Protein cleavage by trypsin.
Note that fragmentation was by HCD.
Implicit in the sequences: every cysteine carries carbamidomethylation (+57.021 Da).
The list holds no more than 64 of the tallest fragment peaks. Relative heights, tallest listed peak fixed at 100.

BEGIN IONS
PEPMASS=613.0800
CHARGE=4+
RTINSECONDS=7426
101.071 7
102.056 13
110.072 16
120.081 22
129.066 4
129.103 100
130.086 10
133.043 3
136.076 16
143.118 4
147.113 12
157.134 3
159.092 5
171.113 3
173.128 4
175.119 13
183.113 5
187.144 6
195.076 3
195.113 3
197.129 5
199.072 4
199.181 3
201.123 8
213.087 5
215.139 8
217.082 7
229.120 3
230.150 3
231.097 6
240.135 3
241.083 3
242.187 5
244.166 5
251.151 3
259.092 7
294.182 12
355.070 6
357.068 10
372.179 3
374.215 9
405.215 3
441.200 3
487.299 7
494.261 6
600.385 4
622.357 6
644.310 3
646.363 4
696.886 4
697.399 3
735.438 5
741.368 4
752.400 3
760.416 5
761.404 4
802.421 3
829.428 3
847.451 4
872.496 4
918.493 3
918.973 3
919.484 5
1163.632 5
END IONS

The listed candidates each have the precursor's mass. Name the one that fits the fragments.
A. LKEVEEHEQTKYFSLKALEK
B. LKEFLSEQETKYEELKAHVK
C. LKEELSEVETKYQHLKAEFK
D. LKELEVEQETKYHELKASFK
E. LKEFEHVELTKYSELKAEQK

Answer: C (LKEELSEVETKYQHLKAEFK). Count the b and y ions that match: 2 for A, 3 for B, 13 for C, 5 for D and 2 for E.

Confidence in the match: confident, 99%
Matched peaks:
147.113,y1 +K
294.182,y2 +F
494.261,y4 +AE
622.357,y5 +K
735.438,y6 +L
872.496,y7 +H
1163.632,y9 +YQ
646.363,y10^2+ +K
696.886,y11^2+ +T
761.404,y12^2+ +E
918.973,y15^2+ +SEV
242.187,b2 +LK
829.428,b7
129.103,y1-H2O
130.086,y1-NH3
405.215,y3-H2O
752.400,y12-H2O^2+
802.421,y13-NH3^2+
372.179,int. EEL
101.071,Q immonium
102.056,E immonium
110.072,H immonium
120.081,F immonium
136.076,Y immonium